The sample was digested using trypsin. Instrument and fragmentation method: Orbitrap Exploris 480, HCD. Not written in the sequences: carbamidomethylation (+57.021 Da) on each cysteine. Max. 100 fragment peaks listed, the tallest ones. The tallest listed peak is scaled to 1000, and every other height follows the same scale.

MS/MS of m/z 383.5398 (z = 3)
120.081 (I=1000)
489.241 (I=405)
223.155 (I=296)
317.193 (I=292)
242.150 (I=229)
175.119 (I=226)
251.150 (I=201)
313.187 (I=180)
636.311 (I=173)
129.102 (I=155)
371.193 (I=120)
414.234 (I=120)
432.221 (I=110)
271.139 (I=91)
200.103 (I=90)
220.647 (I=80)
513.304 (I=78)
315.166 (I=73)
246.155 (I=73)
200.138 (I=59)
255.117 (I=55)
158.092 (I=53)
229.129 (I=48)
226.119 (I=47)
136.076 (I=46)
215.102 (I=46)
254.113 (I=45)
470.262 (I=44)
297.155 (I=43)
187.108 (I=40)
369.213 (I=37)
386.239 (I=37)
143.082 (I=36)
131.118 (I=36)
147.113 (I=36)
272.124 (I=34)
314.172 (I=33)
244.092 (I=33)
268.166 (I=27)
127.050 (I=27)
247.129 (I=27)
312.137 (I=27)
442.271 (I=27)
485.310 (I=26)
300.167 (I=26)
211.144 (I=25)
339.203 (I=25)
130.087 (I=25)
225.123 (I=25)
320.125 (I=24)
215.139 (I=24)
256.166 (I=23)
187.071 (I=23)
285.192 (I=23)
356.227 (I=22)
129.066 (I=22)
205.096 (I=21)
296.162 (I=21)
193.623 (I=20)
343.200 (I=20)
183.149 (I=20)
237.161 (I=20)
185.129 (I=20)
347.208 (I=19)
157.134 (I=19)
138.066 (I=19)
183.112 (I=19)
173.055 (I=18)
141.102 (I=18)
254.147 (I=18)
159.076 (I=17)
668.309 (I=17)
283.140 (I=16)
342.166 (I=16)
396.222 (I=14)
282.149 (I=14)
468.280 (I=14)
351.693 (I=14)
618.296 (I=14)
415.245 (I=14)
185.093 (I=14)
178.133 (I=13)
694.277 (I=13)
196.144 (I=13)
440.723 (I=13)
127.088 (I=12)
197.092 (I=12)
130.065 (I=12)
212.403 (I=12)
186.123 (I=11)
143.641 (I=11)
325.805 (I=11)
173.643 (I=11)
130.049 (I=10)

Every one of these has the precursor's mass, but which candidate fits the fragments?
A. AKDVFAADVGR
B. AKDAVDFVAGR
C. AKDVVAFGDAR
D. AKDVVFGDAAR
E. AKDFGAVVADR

D, AKDVVFGDAAR. Matched b and y ions: 4 for A, 3 for B, 8 for C, 10 for D and 3 for E.

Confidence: high
Peak labels: Imm-F 120.081, internal AA 143.082, y1-NH3 158.092, internal DA-CO 159.076, internal GD 173.055, y1 175.119, b2-NH3 183.112, internal DA 187.071, internal DV-CO 187.108, b2 200.138, internal FG 205.096, internal DV 215.102, y2-NH3 229.129, internal GDA 244.092, y2 246.155, b3-H2O 297.155, y3-NH3 300.167, internal DVV 314.172, b3 315.166, y3 317.193, internal FGD 320.125, internal KDV 343.200, a4 386.239, b4-H2O 396.222, b4 414.234, y4 432.221, a5 485.310, y5 489.241, b5 513.304, y6-H2O 618.296, y6 636.311